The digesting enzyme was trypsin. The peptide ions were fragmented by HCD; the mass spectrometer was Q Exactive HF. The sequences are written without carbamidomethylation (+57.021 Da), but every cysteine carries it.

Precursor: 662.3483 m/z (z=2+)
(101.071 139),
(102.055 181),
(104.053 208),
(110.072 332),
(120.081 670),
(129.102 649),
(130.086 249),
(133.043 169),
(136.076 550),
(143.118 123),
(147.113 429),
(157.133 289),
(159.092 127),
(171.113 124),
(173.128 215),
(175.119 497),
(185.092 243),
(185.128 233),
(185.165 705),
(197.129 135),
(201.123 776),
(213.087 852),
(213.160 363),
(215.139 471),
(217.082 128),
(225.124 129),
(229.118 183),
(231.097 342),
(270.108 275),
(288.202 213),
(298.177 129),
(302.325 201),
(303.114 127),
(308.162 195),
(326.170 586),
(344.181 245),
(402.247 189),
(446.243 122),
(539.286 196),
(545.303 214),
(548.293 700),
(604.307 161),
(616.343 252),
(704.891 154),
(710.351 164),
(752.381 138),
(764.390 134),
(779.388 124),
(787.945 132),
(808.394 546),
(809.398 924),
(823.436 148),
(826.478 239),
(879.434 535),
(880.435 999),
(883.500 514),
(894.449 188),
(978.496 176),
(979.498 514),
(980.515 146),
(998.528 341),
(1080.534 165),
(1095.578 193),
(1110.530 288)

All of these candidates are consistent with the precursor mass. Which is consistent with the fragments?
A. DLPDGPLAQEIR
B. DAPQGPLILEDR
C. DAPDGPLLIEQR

DLPDGPLAQEIR (A). Tally of matched b and y ions: 12 for A, 1 for B and 3 for C.

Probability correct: 99%
Marked peaks:
ion	m/z
a2	201.123
y10 2+	548.293
b3	326.170
y8	883.500
y1	175.119
y9	998.528
PDG internal	270.108
y5	616.343
y7	826.478
y4	545.303
y2	288.202
y10-H2O 2+	539.286
b3-H2O	308.162
y10	1095.578
b2	229.118
imm(E)	102.055
y9-H2O	980.515
imm(Q)	101.071
a3	298.177
b8	779.388
Another precursor seems to contribute: ETIVAGFSDLNR, charge 2, m/z 661.34; its peaks: b2 231.097, b3 344.181, y3 402.247, y5 604.307, y7 808.394, y8 879.434, y9 978.496